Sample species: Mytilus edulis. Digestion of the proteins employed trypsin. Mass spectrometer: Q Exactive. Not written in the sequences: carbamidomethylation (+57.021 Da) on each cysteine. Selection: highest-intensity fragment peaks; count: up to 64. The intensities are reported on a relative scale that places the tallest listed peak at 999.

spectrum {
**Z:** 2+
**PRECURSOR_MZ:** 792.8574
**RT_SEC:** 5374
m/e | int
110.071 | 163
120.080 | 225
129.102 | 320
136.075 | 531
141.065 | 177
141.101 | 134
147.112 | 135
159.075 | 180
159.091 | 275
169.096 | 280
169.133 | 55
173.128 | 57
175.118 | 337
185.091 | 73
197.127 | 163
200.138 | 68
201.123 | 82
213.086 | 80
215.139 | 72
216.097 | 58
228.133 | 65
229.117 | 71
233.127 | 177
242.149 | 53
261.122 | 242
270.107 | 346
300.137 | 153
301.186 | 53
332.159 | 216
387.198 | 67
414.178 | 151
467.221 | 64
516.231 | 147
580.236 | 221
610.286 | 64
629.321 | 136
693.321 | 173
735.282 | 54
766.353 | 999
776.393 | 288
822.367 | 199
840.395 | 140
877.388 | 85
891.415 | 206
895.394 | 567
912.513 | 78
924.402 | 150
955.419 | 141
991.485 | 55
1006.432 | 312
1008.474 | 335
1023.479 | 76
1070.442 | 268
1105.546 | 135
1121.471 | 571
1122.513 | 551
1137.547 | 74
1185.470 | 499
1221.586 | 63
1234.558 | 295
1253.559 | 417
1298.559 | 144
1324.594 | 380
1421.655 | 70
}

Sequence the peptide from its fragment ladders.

Neutral precursor mass: 1583.700 Da, from m/z 792.8574 at charge 2+.

The y ladder begins at 19.018 (water plus a proton) and is read from the C-terminus:
y1 175.118: +156.100 = R
y3 467.221: +292.103 = perhaps E + Y (order unknown)
y? 766.353: +299.132 = a stretch that the mass alone does not identify
y? 895.394: +129.041 = E
y? 1008.474: +113.080 = L/I
y? 1122.513: +114.039 = N
y? 1253.559: +131.046 = M
y? 1324.594: +71.035 = A
y? 1421.655: +97.061 = P
Whole peptide (MH+) minus the last y ion: 163.05 = Y

b ladder, starting at 1.007 for a proton, read from the N-terminus:
b2 261.122: +260.115 = perhaps L/I + M(+15.99), or P + Y (order unknown)
b3 332.159: +71.037 = A

That gives YPAMNLE(299.132 Da)(292.103 Da)R; these steps do not settle the rest. Read L as L or I.

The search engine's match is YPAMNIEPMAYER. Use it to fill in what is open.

Gap 299.132 -> PMA (299.130)
Gap 292.103 -> YE (292.106)
The whole peptide comes to 1583.711 Da, against 1583.700 measured.

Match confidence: 0.90
Peak identities: 766.353 -> y(6), 895.394 -> y(7), 1122.513 -> y(9), 136.075 -> immonium Y, 1253.559 -> y(10), 1324.594 -> y(11), 175.118 -> y(1), 1008.474 -> y(8), 261.122 -> b(2), 332.159 -> b(3), 233.127 -> a(2), 300.137 -> internal PAM, 414.178 -> internal PAMN, 877.388 -> y(7)-H2O, 1421.655 -> y(12), 467.221 -> y(3)
Likely also present: GTELDDDFIEM[Oxidation]ER, charge 2, m/z 793.33; its peaks: 159.075 -> b(2), 516.231 -> b(5), 580.236 -> y(4), 693.321 -> y(5), 955.419 -> y(7), 1006.432 -> b(9), 1070.442 -> y(8), 1185.470 -> y(9), 1298.559 -> y(10)